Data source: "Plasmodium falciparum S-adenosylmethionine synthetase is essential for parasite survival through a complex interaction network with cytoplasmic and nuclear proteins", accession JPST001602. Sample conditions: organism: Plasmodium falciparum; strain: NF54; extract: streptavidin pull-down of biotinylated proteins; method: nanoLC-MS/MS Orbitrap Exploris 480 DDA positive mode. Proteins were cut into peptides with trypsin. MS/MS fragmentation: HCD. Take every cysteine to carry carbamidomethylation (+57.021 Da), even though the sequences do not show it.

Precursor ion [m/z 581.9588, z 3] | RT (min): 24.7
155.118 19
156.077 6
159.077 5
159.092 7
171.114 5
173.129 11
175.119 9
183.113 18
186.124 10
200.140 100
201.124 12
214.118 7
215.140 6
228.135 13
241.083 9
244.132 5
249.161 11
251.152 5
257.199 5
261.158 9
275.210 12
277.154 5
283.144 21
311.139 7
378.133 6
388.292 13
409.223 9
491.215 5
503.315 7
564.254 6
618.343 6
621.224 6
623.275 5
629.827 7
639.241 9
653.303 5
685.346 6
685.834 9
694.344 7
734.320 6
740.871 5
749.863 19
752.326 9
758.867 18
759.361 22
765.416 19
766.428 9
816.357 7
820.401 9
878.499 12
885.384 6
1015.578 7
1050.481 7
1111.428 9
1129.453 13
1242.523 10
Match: NIEENEHIFDDIKK
Assignment confidence: confident, 99%
Mods: none
Molecular formula: C76H118N20O27
Calculated monoisotopic mass: 1742.8475 Da
Neutral mass: 1742.855 Da
Order taken from the database: N1-I2, N5-H7
Peaks accounted for:
ion	m/z
a2+	200.140
b2+	228.135
internal HI	251.152
y2-H2O+	257.199
internal IF	261.158
y2+	275.210
y3+	388.292
internal IFDD	491.215
y4+	503.315
y5+	618.343
y10++	629.827
y11-H2O++	685.346
y11-NH3++	685.834
y11++	694.344
y12-H2O++	749.863
y12++	758.867
y6+	765.416
y7+	878.499